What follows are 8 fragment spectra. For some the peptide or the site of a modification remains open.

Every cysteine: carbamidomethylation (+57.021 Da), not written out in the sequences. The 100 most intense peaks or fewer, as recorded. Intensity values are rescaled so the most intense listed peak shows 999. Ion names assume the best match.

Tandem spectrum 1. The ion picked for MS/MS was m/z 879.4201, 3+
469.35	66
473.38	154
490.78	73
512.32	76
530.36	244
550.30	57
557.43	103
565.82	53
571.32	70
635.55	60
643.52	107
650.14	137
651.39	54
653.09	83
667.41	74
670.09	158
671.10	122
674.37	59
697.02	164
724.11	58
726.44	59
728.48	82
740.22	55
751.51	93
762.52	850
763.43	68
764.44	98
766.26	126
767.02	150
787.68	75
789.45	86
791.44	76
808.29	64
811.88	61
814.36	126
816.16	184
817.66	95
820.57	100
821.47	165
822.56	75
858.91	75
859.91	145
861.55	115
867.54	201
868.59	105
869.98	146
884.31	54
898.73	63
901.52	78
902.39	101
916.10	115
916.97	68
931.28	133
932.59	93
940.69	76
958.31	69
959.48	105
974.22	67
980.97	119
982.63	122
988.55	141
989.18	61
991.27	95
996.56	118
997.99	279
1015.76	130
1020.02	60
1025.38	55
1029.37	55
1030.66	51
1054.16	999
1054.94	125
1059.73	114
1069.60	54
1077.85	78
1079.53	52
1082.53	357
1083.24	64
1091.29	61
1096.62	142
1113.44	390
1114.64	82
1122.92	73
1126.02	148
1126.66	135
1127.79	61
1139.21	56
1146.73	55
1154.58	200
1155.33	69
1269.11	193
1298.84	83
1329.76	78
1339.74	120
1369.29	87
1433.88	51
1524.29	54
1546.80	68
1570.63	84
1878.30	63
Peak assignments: 473.38 is y5+ | 530.36 is y6+ +G | 643.52 is y7+ +I | 901.52 is y10+ +GSN | 988.55 is y11+ +S | 1059.73 is y12+ +A | 565.82 is y13++ +A | 1298.84 is y15+ +PA | 650.14 is y15++ | 762.52 is y18++ +PGA | 811.88 is y19++ +V | 789.45 is b15++ | 940.69 is b19++ | 1054.16 is b21++ +NI | 1082.53 is b22++ +G | 1126.02 is b23++ +S | 1154.58 is b24++ +G | 512.32 is y6-H2O+ | 766.26 is b6-H2O+ | 996.56 is b8-H2O+ | 1096.62 is b9-NH3+ | 816.16 is b16-H2O++ | 867.54 is b7-H2O+ or y20-H2O++ | 1113.44 is b9+ or y24++
Sequence: RSS(ph)LM(ox)ITEVPGAPAAASGSNIGSGGPR - low, 50%; else RS(ph)SLM(ox)ITEVPGAPAAASGSNIGSGGPR - low, 45%
Localization is not certain.

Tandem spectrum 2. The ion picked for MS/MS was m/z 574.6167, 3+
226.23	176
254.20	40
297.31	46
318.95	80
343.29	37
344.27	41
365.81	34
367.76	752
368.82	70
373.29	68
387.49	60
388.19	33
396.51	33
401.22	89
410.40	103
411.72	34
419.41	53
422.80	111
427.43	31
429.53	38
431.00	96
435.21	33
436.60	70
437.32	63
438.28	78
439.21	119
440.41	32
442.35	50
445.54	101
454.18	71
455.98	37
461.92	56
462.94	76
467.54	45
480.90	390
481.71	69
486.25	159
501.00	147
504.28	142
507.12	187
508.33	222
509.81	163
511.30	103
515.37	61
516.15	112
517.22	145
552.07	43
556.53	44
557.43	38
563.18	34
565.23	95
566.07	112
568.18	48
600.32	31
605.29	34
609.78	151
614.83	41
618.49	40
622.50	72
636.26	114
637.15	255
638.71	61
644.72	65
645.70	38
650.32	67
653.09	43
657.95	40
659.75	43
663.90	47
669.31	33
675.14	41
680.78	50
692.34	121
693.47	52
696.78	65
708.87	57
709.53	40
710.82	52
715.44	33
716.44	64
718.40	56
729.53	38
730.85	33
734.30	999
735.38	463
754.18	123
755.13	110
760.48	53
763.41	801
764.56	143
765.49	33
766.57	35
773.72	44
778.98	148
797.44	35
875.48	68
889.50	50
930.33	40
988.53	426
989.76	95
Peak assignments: 637.15 is y5+ | 734.30 is y6+ +P | 367.76 is y6++ | 516.15 is y9++ +APQ | 692.34 is b7+ | 763.41 is b8+ +A | 431.00 is b9++ +P | 988.53 is b10+ +Q | 636.26 is y6-H3PO4+ | 504.28 is b5-H2O+ | 486.25 is b10-NH3++ or b10-H2O++ | 693.47 is b7+ M+1 | 735.38 is y6+ M+1 | 764.56 is b8+ M+1
Sequence: LDVHGGIAPQPPS(ph)PTR - fairly high, 90%; else LDVHGGIAPQPPSPT(ph)R - very low, 5%
Localization is not certain.
Chemical formula: C72H117N22O25P
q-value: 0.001

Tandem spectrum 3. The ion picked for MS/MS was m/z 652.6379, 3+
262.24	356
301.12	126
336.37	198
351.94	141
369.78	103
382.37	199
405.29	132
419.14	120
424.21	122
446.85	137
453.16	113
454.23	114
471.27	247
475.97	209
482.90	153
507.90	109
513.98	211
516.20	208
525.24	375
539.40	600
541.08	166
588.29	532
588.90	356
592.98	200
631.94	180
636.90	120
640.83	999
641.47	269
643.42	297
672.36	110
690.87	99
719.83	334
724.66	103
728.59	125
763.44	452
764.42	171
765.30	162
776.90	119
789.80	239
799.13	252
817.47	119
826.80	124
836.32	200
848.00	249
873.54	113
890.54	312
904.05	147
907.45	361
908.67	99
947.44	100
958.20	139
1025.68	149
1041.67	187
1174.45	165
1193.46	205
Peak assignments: 262.24 is y2+ +SR | 763.44 is y7+ | 382.37 is y7++ | 631.94 is y13++ | 836.32 is b8+ | 907.45 is b9+ +A | 454.23 is b9++ | 482.90 is b10++ +G | 1193.46 is b12+ +TQ | 848.00 is b17++ | 873.54 is y8-H2O+ | 369.78 is b8-H3PO4++ | 405.29 is b9-H3PO4++ | 588.29 is b12-H2O++ | 636.90 is b13-H2O++ | 419.14 is b3-H2O+ or b8++ | 525.24 is y10++ or b5-H3PO4+ | 764.42 is y7+ M+1
Sequence: RIS(ph)GEAAAAGTQPTM(ox)GVSR - fairly high, 90%
Chemical formula: C75H131N26O31PS
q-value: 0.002

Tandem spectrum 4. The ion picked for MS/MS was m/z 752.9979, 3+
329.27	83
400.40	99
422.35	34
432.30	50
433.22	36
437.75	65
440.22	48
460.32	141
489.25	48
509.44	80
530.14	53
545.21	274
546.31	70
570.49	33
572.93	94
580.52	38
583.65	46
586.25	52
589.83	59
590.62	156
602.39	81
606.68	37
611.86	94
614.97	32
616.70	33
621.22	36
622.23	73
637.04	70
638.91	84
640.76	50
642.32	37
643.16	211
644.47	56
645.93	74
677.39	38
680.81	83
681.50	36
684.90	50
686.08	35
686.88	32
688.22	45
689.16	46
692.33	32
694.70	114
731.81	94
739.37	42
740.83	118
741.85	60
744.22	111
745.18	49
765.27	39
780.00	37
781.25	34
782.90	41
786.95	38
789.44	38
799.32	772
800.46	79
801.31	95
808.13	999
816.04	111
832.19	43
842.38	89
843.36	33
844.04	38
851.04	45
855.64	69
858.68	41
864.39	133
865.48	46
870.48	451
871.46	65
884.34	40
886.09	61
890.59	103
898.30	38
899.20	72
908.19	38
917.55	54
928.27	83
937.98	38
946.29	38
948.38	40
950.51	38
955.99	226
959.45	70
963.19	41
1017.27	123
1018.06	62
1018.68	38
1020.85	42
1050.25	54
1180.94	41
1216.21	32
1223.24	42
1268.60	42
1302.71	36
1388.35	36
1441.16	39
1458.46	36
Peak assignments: 460.32 is y4+ | 799.32 is y7+ +PEI | 400.40 is y7++ | 870.48 is y8+ +A | 1017.27 is y9+ +M(ox) | 590.62 is y10++ +Y | 808.13 is y14++ | 864.39 is y15++ +I | 937.98 is y16++ +F | 530.14 is b4+ | 643.16 is b5+ +I | 801.31 is b7+ +GT | 948.38 is b8+ +M(ox) | 694.70 is b11++ +EYM(ox) | 1458.46 is b12+ +A | 955.99 is b16++ | 545.21 is b5-H3PO4+ | 602.39 is b6-H3PO4+ | 611.86 is b10-H2O++ | 680.81 is b12-H3PO4++ | 890.59 is b15-H2O++ | 546.31 is b5-H3PO4+ M+1 | 800.46 is y7+ M+1 | 871.46 is y8+ M+1
Sequence: TNS(ph)FIGTM(ox)EYM(ox)APEIIEAK - medium, 65%; else T(ph)NSFIGTM(ox)EYM(ox)APEIIEAK - very low, 35%
Localization is not certain.

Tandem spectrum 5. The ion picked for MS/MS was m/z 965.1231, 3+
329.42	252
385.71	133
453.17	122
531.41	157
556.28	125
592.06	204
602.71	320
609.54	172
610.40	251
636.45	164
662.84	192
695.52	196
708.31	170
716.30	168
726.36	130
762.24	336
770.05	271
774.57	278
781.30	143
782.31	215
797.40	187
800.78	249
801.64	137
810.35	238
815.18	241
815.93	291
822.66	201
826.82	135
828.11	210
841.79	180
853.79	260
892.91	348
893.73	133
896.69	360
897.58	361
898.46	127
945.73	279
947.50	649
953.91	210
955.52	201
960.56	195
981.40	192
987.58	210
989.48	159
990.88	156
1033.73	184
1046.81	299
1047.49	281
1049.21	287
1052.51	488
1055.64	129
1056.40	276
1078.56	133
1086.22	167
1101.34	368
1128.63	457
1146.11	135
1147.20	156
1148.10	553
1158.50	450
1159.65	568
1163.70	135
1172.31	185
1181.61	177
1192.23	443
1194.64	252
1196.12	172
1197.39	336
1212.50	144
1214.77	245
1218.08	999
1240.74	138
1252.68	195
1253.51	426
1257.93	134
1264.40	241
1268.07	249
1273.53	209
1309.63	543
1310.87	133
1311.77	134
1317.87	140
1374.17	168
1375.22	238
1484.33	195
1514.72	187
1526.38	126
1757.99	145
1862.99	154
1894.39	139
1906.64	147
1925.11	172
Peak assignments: 531.41 is y5+ | 987.58 is y11+ | 1101.34 is y12+ +N | 1158.50 is y13+ +G | 1049.21 is y23++ | 1163.70 is y26++ +SAA | 1192.23 is y27++ +G | 797.40 is b10+ | 1078.56 is b13+ +PAL | 896.69 is b21++ | 1906.64 is b22+ +N | 953.91 is b22++ | 1046.81 is b24++ +DA | 1253.51 is b30++ | 1309.63 is b31++ +L | 1374.17 is b32++ +E | 770.05 is b19-H3PO4++ | 726.36 is y8-H2O+ or b9+
Sequence: S(ph)GSGAAGSAAPALDLASTAVGNDAGAAAAALEK - low, 45%; else SGS(ph)GAAGSAAPALDLASTAVGNDAGAAAAALEK - very low, 35%; else SGSGAAGS(ph)AAPALDLASTAVGNDAGAAAAALEK - very low, 5%
Localization is not certain.

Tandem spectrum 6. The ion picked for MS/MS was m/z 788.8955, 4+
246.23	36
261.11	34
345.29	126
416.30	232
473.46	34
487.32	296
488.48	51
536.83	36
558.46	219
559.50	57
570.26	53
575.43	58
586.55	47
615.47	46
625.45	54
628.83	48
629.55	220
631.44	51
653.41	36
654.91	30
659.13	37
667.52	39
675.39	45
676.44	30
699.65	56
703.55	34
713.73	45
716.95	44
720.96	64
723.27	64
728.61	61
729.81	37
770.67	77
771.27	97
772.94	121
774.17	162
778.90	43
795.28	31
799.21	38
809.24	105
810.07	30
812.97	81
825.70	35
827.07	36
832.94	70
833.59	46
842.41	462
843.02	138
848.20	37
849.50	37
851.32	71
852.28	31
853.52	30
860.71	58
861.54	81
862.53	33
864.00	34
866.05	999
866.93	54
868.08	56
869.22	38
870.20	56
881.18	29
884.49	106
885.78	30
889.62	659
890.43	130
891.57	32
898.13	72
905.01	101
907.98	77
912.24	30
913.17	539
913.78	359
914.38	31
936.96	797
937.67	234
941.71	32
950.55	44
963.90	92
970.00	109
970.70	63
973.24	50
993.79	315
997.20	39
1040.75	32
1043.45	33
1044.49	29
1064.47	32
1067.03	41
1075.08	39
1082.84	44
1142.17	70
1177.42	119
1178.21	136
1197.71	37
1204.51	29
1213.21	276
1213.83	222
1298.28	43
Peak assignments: 246.23 is y2+ +AR | 345.29 is y3+ +V | 416.30 is y4+ +A | 487.32 is y5+ +A | 558.46 is y6+ +A | 629.55 is y7+ +A | 941.71 is y11+ | 1197.71 is y13+ +QQ | 703.55 is b8+ | 812.97 is b17++ | 1213.21 is b25++ | 1298.28 is b27++ +VA | 913.17 is y19-H3PO4++ | 993.79 is b21-H3PO4++ | 1213.83 is b26-H3PO4++ | 1177.42 is y24++ or b24++ | 488.48 is y5+ M+1 | 559.50 is y6+ M+1
Sequence: GAGPLGHIPASNSAS(ph)NLLM(ox)AQQAAAVAAAAVAR - low, 60%; else GAGPLGHIPASNS(ph)ASNLLM(ox)AQQAAAVAAAAVAR - very low, 30%; else GAGPLGHIPAS(ph)NSASNLLM(ox)AQQAAAVAAAAVAR - very low, 5%
Localization is not certain.

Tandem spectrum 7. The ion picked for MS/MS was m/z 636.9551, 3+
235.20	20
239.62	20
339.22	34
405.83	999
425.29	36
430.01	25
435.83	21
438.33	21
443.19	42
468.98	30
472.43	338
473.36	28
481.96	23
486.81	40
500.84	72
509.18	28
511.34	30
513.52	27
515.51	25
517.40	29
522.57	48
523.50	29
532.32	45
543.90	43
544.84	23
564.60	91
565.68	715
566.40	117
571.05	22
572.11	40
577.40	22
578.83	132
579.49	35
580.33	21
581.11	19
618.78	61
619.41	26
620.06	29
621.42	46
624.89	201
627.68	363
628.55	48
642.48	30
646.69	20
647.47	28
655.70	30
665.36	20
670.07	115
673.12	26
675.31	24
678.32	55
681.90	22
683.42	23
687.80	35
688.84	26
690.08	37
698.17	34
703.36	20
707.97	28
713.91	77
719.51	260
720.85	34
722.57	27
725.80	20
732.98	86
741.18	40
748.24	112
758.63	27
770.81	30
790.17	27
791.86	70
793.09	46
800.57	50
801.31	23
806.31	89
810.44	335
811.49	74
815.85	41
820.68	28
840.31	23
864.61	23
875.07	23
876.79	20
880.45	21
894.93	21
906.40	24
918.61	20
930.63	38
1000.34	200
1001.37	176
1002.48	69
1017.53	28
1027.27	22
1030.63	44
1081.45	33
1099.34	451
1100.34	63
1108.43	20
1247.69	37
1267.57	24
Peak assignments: 472.43 is y4+ | 810.44 is y8+ | 405.83 is y8++ | 806.31 is y15++ | 741.18 is b6+ | 1000.34 is b9+ +GSD | 1099.34 is b10+ +V | 1267.57 is b12+ +PA | 670.07 is b13++ +A | 719.51 is b14++ +V | 473.36 is y4+ M+1 | 811.49 is y8+ M+1 | 1100.34 is b10+ M+1
Sequence: GLQS(ph)CDGSDVPAAVPTVR - fairly high, 90%; else GLQSCDGS(ph)DVPAAVPTVR - very low, 10%
Localization is not certain.
Chemical formula: C75H126N23O31PS
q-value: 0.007

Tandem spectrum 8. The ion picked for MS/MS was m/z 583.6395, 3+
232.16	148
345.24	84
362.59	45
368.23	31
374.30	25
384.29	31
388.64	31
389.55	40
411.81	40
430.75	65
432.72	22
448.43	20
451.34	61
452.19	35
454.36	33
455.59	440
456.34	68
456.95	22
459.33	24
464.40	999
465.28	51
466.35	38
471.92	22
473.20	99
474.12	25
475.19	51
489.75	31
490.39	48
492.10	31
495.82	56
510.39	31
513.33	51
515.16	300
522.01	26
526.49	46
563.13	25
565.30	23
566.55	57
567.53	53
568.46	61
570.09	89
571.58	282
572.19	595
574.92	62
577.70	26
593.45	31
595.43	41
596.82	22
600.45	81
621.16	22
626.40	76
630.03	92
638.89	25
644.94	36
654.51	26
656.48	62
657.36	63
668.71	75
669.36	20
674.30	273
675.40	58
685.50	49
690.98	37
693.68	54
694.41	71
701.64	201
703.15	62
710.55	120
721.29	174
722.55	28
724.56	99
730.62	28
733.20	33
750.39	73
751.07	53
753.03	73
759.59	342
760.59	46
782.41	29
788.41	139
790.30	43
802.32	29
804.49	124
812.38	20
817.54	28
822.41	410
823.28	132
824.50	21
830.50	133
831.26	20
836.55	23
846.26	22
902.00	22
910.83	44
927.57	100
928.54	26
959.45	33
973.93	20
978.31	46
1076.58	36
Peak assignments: 232.16 is y2+ +GR | 345.24 is y3+ +L | 473.20 is y4+ +Q | 674.30 is y6+ +NS | 830.50 is y8+ +GV | 927.57 is y9+ +P | 464.40 is y9++ | 515.16 is y10++ +T | 593.45 is b5+ | 721.29 is b7+ +GA | 822.41 is b8+ +T | 759.59 is b15++ | 570.09 is y12-H2O++ | 724.56 is b8-H3PO4+ | 804.49 is b8-H2O+ | 630.03 is b13-H2O++ | 710.55 is b15-H3PO4++ | 474.12 is y4+ M+1 | 675.40 is y6+ M+1 | 823.28 is b8+ M+1 | 928.54 is y9+ M+1
Sequence: KAS(ph)LLGATPGVNSQLGR - fairly high, 95%; else KASLLGAT(ph)PGVNSQLGR - very low, 5%
Localization is not certain.
Chemical formula: C71H126N23O26P

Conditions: The study asks which phosphorylation events depend on the kinase TAR1 in Chlamydomonas reinhardtii under photoautotrophic nitrogen-deficient conditions with air containing 5% CO2. Wild type, the tar1-1 mutant and a third line (C1, probably a complemented line) were sampled at 0, 0.5 and 6 h, with four replicates each, for phosphoproteomics. enzyme=trypsin. Which instrument? LTQ Orbitrap. Fragment m/z values are accurate only to about 0.5.